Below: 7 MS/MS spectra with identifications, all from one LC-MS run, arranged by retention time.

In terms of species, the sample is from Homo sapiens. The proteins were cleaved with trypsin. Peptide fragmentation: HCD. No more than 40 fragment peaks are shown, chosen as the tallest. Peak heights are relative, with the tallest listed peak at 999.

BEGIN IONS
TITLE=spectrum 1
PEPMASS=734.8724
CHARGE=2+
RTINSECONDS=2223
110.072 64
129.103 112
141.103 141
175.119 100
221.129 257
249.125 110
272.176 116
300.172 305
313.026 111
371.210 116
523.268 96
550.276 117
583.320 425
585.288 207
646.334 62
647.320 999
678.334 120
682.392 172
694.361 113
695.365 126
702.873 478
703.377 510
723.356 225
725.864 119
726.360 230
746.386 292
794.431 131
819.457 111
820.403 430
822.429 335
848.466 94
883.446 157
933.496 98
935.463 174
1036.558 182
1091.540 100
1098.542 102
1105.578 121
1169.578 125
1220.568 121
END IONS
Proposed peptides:
  LWATNHVPEM[Oxidation]VR - almost certain
Chemical formula: C65H101N19O18S
Matched intensity: 73%
Annotated peaks: 110.072 = H immonium | 175.119 = y1 | 272.176 = a2 | 300.172 = b2 | 371.210 = b3 | 550.276 = y4 | 583.320 = y5-CH4SO | 585.288 = y10 2+ | 646.334 = y11-CH4SO 2+ | 647.320 = y5 | 678.334 = y11 2+ | 682.392 = y6-CH4SO | 695.365 = a6 | 702.873 = precursor-CH4SO 2+ | 703.377 = precursor-CH4SO 2+ isotope | 723.356 = b6 | 725.864 = precursor-H2O 2+ | 726.360 = precursor-NH3 2+ | 746.386 = y6 | 794.431 = a7 | 822.429 = b7 | 883.446 = y7 | 933.496 = y8-CH4SO | 1098.542 = y9 | 1105.578 = y10-CH4SO | 1169.578 = y10

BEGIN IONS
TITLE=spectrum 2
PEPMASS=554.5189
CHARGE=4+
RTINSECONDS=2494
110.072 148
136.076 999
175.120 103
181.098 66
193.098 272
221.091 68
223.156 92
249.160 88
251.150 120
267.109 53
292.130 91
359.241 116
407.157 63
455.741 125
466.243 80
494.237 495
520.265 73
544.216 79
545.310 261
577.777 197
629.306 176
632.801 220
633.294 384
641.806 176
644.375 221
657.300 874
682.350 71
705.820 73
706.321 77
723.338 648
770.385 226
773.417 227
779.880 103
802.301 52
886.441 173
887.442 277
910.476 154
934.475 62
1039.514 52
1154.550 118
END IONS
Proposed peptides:
  HIDGAYIYQN[Deamidated]EHEVGEAIR - almost certain
Chemical formula: C97H143N27O33
Matched intensity: 83%
Annotated peaks: 110.072 = H immonium | 136.076 = Y immonium | 175.120 = y1 | 223.156 = a2 | 251.150 = b2 | 267.109 = internal-EH | 292.130 = internal-YQ | 359.241 = y3 | 407.157 = internal-YQN[Deamidated] | 455.741 = y8 2+ | 466.243 = a5 | 494.237 = b5 | 520.265 = y9 2+ | 545.310 = y5 | 577.777 = y10 2+ | 629.306 = a6 | 632.801 = y11-H2O 2+ | 633.294 = y11-NH3 2+ | 641.806 = y11 2+ | 644.375 = y6 | 657.300 = b6 | 723.338 = y12 2+ | 770.385 = b7 | 773.417 = y7 | 779.880 = y13 2+ | 910.476 = y8 | 1039.514 = y9 | 1154.550 = y10

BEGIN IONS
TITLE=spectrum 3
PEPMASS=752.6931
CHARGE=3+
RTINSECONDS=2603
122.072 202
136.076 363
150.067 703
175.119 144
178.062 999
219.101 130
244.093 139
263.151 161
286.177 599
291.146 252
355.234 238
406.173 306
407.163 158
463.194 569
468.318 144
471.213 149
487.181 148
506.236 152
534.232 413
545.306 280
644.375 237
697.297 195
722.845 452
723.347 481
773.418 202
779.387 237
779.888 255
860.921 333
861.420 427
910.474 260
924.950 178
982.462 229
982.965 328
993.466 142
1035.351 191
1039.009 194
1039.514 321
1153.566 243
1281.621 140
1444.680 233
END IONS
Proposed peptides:
  [Acetyl]-HIDGAYIYQNEHEVGEAIR - almost certain
Chemical formula: C99H146N28O33
Matched intensity: 52%
Annotated peaks: 136.076 = Y immonium | 175.119 = y1 | 244.093 = internal-DGA | 406.173 = internal-YQN | 545.306 = y5 | 644.375 = y6 | 722.845 = y12 2+ | 723.347 = y12 2+ isotope | 773.418 = y7 | 779.387 = y13 2+ | 779.888 = y13 2+ isotope | 860.921 = y14 2+ | 861.420 = y14 2+ isotope | 910.474 = y8 | 924.950 = y16 2+ | 982.462 = y17 2+ | 982.965 = y17 2+ isotope | 1039.009 = y18 2+ | 1039.514 = y9 | 1153.566 = y10 | 1281.621 = y11 | 1444.680 = y12

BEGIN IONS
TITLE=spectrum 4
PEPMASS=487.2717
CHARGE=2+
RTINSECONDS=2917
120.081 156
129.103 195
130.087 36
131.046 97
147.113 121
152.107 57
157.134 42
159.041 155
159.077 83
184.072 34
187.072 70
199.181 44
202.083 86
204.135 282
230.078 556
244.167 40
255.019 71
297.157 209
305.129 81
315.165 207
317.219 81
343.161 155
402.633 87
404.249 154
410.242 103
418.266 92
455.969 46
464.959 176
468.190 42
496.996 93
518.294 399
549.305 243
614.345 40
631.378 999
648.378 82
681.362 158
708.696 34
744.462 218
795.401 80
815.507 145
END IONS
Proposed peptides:
  [Carbamyl]-DALLNSLGK - almost certain
Chemical formula: C41H72N12O15
Matched intensity: 64%
Annotated peaks: 129.103 = y1-H2O | 130.087 = y1-NH3 | 131.046 = a1 | 147.113 = y1 | 159.041 = b1 | 202.083 = a2 | 204.135 = y2 | 230.078 = b2 | 315.165 = a3 | 317.219 = y3 | 343.161 = b3 | 404.249 = y4 | 518.294 = y5 | 631.378 = y6 | 744.462 = y7 | 815.507 = y8

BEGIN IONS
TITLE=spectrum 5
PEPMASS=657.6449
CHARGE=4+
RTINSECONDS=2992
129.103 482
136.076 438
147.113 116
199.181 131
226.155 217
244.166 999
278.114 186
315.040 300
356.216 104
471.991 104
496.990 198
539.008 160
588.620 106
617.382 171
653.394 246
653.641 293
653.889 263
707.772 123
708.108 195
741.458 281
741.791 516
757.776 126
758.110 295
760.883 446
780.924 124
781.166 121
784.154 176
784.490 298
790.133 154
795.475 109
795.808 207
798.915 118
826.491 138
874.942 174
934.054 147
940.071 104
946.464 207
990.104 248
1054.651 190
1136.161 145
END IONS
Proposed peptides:
  YNKTAAQIVLRFNIQRGVVVIPK - highly likely
Chemical formula: C121H203N35O30
Matched intensity: 62%
Annotated peaks: 129.103 = y1-H2O | 136.076 = Y immonium | 147.113 = y1 | 226.155 = y2-H2O | 244.166 = y2 | 278.114 = b2 | 653.394 = precursor-NH3 4+ | 653.641 = precursor-NH3 4+ isotope | 653.889 = precursor-NH3 4+ 2nd isotope | 707.772 = y19 3+ | 708.108 = y19 3+ isotope | 741.458 = y20 3+ | 741.791 = y20 3+ isotope | 757.776 = b20 3+ | 758.110 = b20 3+ isotope | 784.154 = y21 3+ | 784.490 = y21 3+ isotope | 795.475 = b21 3+ | 795.808 = b21 3+ isotope | 1136.161 = b20 2+

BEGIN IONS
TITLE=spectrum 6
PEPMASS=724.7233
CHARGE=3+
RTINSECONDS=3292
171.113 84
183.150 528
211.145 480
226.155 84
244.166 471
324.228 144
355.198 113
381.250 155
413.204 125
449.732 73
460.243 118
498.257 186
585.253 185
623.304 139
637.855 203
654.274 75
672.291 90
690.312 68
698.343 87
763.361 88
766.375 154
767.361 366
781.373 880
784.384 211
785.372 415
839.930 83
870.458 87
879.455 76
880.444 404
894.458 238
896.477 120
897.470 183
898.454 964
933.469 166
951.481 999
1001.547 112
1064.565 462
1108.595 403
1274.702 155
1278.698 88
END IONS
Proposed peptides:
  IPLSDGN[Deamidated]SIPIIGLGTYSEPK - highly likely
Chemical formula: C98H158N22O33
Matched intensity: 86%
Annotated peaks: 171.113 = internal-IG | 183.150 = a2 | 211.145 = b2 | 226.155 = y2-H2O | 244.166 = y2 | 324.228 = b3 | 355.198 = y3-H2O | 381.250 = internal-PIIG | 413.204 = internal-PLSD | 460.243 = y4 | 585.253 = internal-PLSDGN[Deamidated] | 623.304 = y5 | 637.855 = y12 2+ | 698.343 = b7 | 763.361 = y7-H2O | 767.361 = b8-H2O | 781.373 = y7 | 785.372 = b8 | 870.458 = a9 | 880.444 = b9-H2O | 894.458 = y8 | 898.454 = b9 | 933.469 = y9-H2O | 951.481 = y9 | 1064.565 = y10 | 1108.595 = b11 | 1274.702 = y12 | 1278.698 = b13

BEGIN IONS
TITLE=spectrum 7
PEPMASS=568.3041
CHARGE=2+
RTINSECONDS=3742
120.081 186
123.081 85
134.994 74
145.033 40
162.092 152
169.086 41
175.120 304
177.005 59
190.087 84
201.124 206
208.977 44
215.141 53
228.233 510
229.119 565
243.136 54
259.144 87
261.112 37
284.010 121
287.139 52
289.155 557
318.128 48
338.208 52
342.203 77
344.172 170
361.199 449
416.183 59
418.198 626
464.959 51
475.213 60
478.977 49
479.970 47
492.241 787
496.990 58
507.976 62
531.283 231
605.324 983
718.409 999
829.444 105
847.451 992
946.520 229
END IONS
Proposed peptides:
  [Acetyl]-FVELLMWR - almost certain
Chemical formula: C55H82N12O12S
Matched intensity: 84%
Annotated peaks: 120.081 = F immonium | 162.092 = a1 | 175.120 = y1 | 190.087 = b1 | 201.124 = internal-VE-CO | 215.141 = internal-EL-CO | 229.119 = internal-VE | 243.136 = internal-EL | 289.155 = b2 | 318.128 = internal-MW | 342.203 = internal-VEL | 344.172 = y2-NH3 | 361.199 = y2 | 418.198 = b3 | 475.213 = y3-NH3 | 492.241 = y3 | 531.283 = b4 | 605.324 = y4 | 718.409 = y5 | 829.444 = y6-H2O | 847.451 = y6 | 946.520 = y7